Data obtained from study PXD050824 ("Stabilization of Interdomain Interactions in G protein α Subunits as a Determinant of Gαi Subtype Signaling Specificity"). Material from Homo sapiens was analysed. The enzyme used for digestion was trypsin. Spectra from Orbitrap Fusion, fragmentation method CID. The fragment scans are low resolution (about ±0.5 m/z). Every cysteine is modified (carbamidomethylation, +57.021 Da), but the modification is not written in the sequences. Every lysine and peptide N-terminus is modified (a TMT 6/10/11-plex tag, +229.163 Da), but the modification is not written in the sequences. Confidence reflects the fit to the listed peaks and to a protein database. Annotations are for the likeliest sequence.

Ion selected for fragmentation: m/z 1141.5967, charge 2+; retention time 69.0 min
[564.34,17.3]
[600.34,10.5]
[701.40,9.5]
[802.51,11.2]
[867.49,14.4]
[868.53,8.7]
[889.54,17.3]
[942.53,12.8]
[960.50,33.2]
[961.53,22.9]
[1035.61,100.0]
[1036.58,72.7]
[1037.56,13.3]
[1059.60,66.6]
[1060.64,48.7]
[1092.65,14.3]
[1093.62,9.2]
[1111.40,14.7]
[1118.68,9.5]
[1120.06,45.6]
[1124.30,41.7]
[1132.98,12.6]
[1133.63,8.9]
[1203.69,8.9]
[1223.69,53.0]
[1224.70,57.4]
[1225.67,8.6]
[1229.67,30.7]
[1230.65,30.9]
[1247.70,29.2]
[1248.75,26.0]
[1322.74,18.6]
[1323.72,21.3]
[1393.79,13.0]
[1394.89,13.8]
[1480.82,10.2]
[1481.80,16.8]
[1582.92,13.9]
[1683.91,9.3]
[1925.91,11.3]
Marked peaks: 564.34: y_3 +TSK | 867.49: y_6 +SSE | 1035.61: y_8 +PA | 1223.69: y_10 +ST | 1322.74: y_11 +V | 1393.79: y_12 +A | 1480.82: y_13 +S | 600.34: b_3 +QNQ | 701.40: b_4 +T | 802.51: b_5 +T | 889.54: b_6 +S | 960.50: b_7 +A | 1059.60: b_8 +V | 1247.70: b_10 +ST | 942.53: b_7-H2O | 1229.67: b_10-H2O | 1230.65: b_10-NH3 | 1118.68: a_9 or y_9-H2O | 868.53: y_6 isotope | 961.53: b_7 isotope | 1036.58: y_8 isotope | 1060.64: b_8 isotope | 1248.75: b_10 isotope | 1394.89: y_12 isotope
Candidate: QNQTTSAVSTPASSETSK [confident]
Molecular formula: C88[13C]8H162N24[15N]2O37
Monoisotopic mass: 2281.1803 Da
Share of listed intensity explained: 69%
Cleavages seen: 9 of 17
Organism: Homo sapiens
Order not fixed by the main ion series: Q1-Q3, S9-T10, P11-A12, S13-E15, T16-K18